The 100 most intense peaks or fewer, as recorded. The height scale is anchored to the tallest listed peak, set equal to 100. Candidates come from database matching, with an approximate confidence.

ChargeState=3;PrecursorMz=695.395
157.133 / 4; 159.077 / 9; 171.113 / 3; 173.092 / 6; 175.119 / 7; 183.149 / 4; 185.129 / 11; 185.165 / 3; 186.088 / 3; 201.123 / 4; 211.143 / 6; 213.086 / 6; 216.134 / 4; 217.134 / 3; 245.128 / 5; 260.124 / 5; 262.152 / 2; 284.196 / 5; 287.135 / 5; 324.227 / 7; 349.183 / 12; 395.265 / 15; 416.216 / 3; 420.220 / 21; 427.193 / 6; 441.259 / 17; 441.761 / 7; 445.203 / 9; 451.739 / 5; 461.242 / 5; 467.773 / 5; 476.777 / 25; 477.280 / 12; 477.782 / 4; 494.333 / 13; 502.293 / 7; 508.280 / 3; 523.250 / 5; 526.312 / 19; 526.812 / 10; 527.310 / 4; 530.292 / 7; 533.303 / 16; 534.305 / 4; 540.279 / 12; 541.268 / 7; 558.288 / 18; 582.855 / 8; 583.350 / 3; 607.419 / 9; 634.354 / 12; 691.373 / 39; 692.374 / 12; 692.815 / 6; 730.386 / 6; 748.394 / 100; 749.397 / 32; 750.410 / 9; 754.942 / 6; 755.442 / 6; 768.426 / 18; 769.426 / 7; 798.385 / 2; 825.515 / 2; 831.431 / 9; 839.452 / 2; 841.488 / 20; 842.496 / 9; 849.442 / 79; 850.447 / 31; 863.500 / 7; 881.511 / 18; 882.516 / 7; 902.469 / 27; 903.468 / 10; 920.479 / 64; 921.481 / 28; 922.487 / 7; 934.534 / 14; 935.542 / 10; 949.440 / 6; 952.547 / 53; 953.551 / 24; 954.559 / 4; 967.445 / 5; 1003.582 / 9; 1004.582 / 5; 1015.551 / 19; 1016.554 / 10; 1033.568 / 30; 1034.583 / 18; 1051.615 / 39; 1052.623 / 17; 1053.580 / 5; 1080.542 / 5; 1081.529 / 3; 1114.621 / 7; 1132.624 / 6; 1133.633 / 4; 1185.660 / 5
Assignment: TGTGQIPLLAVLATGGTIASSR
Certainty: 99%
Competing matches: n/a
Molecular formula: C90H158N26O30
Calculated monoisotopic mass: 2083.1637 Da
Matched intensity: 80%
Protein match: Asparaginase (Pden_4244, A1B9W4)
Cleavage: one end was not made by the enzyme
Order not shown by the fragments: T1-G2, G4-Q5, P7-L8
Interpreted peaks: int. LA-CO at 157.133 | b2 at 159.077 | int. AV at 171.113 | int. AT at 173.092 | y1 at 175.119 | int. IP-CO at 183.149 | int. LA at 185.129 | int. GQ at 186.088 | int. IP at 211.143 | y2-NH3 at 245.128 | b3 at 260.124 | y2 at 262.152 | int. LAV at 284.196 | int. TGQ at 287.135 | int. IPL at 324.227 | y3 at 349.183 | int. PLLA at 395.265 | y9-H2O++ at 416.216 | y4 at 420.220 | b5-H2O at 427.193 | b5 at 445.203 | y10-H2O++ at 451.739 | int. PLLAV at 494.333 | y11-H2O++ at 508.280 | a6 at 530.292 | y5 at 533.303 | y5 isotope at 534.305 | b6-H2O at 540.279 | b6 at 558.288 | int. PLLAVL at 607.419 | y6 at 634.354 | y7 at 691.373 | y7 isotope at 692.374 | y8-H2O at 730.386 | y8 at 748.394 | y8 isotope at 749.397 | b8-H2O at 750.410 | y16-H2O++ at 754.942 | y16-H2O++ isotope at 755.442 | b8 at 768.426 | b8 isotope at 769.426 | y9-H2O at 831.431 | y9 at 849.442 | y9 isotope at 850.447 | b9-H2O at 863.500 | b9 at 881.511 | b9 isotope at 882.516 | y10-H2O at 902.469 | y10-H2O isotope at 903.468 | y10 at 920.479 | y10 isotope at 921.481 | y10 2nd isotope at 922.487 | b10-H2O at 934.534 | b10-H2O isotope at 935.542 | b10 at 952.547 | b10 isotope at 953.551 | b10 2nd isotope at 954.559 | y11-H2O at 1015.551 | y11-H2O isotope at 1016.554 | y11 at 1033.568 | b11 at 1051.615 | b11 isotope at 1052.623 | y12-H2O at 1114.621 | y12 at 1132.624 | y12 isotope at 1133.633 | y13-H2O at 1185.660

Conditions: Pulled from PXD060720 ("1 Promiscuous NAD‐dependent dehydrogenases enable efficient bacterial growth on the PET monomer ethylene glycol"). Taxonomy: Paracoccus denitrificans SD1. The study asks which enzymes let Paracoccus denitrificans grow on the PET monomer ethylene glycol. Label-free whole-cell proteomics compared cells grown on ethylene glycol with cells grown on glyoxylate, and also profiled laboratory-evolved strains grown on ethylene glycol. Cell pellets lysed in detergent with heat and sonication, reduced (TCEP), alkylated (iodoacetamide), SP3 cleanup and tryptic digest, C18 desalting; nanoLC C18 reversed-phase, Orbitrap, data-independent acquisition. Experimental condition: material: cells. The enzyme used for digestion was trypsin. Fragmentation by HCD; spectra measured on Orbitrap Exploris 480.